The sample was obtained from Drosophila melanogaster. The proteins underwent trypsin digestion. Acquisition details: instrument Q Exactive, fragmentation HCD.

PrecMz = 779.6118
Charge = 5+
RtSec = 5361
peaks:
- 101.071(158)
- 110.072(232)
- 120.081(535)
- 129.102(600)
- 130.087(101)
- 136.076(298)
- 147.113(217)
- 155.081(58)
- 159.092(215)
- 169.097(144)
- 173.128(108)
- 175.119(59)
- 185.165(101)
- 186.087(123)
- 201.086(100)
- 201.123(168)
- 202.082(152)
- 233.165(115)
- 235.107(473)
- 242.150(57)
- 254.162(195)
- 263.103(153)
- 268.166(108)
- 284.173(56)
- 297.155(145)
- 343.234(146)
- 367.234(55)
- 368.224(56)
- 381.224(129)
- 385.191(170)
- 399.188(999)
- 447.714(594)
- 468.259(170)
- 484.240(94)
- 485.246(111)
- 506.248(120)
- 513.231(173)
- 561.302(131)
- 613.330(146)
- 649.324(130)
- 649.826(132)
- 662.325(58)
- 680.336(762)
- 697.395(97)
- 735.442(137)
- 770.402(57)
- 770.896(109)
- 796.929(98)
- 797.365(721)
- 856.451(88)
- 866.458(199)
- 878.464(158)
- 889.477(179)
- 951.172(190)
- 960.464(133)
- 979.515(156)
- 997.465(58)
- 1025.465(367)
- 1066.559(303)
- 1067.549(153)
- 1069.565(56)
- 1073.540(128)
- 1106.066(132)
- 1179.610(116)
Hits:
- RPHDYQPMPGITDTPAIKPAVVSSGVISTVVPDSPHK - 0.90
Formula: C173H277N47O53S; From protein: Splicing factor U2AF 50 kDa subunit (U2af50, Q24562); Position in protein: 172-208; Residues the ladder does not order: R1-P2, H3-D4, Y5-Q6, P9-I27, P32-D33
Fragment annotation:
imm. Q 101.071
imm. H 110.072
y_1-H2O 129.102
y_1-NH3 130.087
imm. Y 136.076
y_1 147.113
int(PG) 155.081
int(PA) 169.097
int(IS-CO) 173.128
int(IS) 201.123
b_2 254.162
int(PGI) 268.166
y_2 284.173
int(PAVV) 367.234
y_3 381.224
b_6++ 399.188
b_7++ 447.714
y_4 468.259
int(PGITD) 484.240
b_4 506.248
b_8++ 513.231
y_6-H2O 662.325
y_6 680.336
b_6 797.365
y_8 878.464
y_9 979.515
a_8 997.465
b_8 1025.465
y_10 1066.559